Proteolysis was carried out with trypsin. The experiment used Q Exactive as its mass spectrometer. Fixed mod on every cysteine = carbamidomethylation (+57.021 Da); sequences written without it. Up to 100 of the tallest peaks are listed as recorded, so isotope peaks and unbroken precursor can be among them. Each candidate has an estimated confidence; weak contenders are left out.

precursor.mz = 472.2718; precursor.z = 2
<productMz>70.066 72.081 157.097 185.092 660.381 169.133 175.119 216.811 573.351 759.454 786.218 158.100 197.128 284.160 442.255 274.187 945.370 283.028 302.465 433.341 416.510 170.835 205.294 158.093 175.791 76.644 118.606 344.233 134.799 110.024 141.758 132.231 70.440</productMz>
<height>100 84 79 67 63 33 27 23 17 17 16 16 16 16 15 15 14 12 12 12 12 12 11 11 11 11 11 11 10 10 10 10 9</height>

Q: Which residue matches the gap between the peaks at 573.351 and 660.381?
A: For a gap of 87.030, the match is serine (S), with residue mass 87.032.

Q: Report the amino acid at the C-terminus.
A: R, arginine.

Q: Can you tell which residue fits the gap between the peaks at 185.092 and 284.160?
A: The difference is 99.068, which corresponds to valine (V), residue mass 99.068.

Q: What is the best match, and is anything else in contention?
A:
* SPVSWLVR: near certain

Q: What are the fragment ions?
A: 70.07 -> immonium P, 72.08 -> immonium V, 157.10 -> a2, 158.09 -> y1-NH3, 158.10 -> a2+i, 169.13 -> int. PV-CO, 175.12 -> y1, 185.09 -> b2, 197.13 -> int. PV, 274.19 -> y2, 284.16 -> b3, 573.35 -> y4, 660.38 -> y5, 759.45 -> y6

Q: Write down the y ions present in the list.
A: y1, y2, y4, y5 and y6.

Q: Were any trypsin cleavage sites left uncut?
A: Zero missed sites.

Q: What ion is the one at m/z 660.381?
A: The annotation at m/z 660.381 is y5, which stands for the last 5 residues (SWLVR), charge 1+.

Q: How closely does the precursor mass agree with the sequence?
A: The mass error is +0.4 ppm, as the calculated m/z is 472.2716.